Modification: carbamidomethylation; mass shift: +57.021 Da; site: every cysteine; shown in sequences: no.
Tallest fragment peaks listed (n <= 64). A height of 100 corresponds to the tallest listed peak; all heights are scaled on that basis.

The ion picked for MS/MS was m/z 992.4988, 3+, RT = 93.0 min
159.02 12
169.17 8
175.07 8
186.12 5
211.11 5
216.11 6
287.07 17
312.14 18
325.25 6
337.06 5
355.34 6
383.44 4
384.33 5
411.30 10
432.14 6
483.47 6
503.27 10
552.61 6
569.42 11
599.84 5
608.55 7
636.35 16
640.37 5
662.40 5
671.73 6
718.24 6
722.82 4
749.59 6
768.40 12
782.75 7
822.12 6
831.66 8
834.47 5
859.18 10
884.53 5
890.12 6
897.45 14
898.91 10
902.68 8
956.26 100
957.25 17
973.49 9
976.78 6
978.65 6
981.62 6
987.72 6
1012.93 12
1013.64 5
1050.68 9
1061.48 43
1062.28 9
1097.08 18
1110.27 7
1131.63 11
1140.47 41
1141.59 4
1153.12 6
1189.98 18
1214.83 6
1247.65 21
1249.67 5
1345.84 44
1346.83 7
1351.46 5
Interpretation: TGQPVDVSAPLPPHMAQSWNLLGFDAAR - 0.99
Mods: none
Chemical formula: C133H203N37O39S
Theoretical neutral mass: 2974.4760 Da
Mass error: -0.5 ppm
Bonds covered: 11 of 27
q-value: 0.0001
Observed mass: 2974.475 Da
Order not fixed by the main ion series: T1-Q3, V5-V7, S8-A9, H14-Q17, S18-L22, G23-F24, D25-A27
Labelled peaks: y1 (175.07), b3 (287.07), b4 (384.33), y4 (432.14), y6 (636.35), y15 2+ (859.18), y25 3+ (897.45), y17 2+ (956.26), y18 2+ (1012.93), y19 2+ (1061.48), y21 2+ (1140.47), y22 2+ or b23-H2O 2+ (1189.98), y11 (1249.67)

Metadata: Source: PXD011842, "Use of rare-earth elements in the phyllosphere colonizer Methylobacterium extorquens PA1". Taxon: Methylorubrum extorquens PA1. Sample conditions: strain: PA1; material: bacterial cells. The proteins underwent trypsin digestion. Note that the data were acquired on Orbitrap Fusion with HCD fragmentation. Fragments were measured at unit resolution, so match them within 0.5 m/z.